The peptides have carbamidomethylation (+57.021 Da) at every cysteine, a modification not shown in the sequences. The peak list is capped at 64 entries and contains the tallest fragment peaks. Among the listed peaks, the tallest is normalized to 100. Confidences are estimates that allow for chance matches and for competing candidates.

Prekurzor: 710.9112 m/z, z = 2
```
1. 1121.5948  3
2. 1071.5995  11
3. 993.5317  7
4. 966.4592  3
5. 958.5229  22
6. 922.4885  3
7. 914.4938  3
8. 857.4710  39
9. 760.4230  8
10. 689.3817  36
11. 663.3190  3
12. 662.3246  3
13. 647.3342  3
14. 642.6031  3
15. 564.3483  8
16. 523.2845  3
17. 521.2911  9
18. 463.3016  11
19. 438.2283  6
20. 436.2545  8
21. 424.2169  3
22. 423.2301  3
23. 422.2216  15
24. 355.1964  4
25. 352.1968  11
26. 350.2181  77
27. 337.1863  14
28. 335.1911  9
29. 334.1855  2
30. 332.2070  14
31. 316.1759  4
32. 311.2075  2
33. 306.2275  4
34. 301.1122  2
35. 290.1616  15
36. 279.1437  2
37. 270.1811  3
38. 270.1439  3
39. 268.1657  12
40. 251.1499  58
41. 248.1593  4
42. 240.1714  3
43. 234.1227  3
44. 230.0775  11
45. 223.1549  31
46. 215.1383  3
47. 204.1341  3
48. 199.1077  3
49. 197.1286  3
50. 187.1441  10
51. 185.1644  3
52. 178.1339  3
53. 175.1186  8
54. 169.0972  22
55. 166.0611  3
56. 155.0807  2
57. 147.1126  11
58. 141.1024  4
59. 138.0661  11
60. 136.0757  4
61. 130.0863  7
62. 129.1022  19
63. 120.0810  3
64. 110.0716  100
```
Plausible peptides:
#1 VLHLTPAPAVSSTK [confident]
Modifications: none; Formula: C64H109N17O19; Calculated monoisotopic mass: 1419.8086 Da; Intensity explained: 82%; Bonds covered: 10 of 13; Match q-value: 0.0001; Measured neutral mass: 1419.808 Da; Order not shown by the fragments: V1-H3, P8-A9
Marked peaks:
110.07: imm H
129.10: y1-H2O
130.09: y1-NH3
141.10: internal-PA-CO
147.11: y1
169.10: internal-PA
185.16: a2
187.14: internal-LT-CO
197.13: internal-LT-H2O
199.11: internal-TP
215.14: internal-LT
223.15: internal-LH-CO
248.16: y2
251.15: internal-LH
268.17: internal-PAV
270.14: internal-TPA
332.21: b3-H2O
334.19: internal-HLT-H2O
335.19: y3
337.19: internal-PAPA
350.22: b3
352.20: internal-HLT
355.20: internal-PAVS
422.22: y4
436.25: internal-PAPAV
463.30: b4
521.29: y5
523.28: internal-PAPAVS
564.35: b5
689.38: y7
760.42: y8
857.47: y9
958.52: y10
1071.60: y11

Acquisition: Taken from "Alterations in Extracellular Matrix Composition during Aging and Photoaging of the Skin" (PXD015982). The sample under study is from Homo sapiens. Conditions of this sample: material: skin, hip; extract: cellular fraction (NaCl/CHAPS). Proteolysis was carried out with trypsin. Measurements were performed with LTQ Orbitrap Velos as the instrument.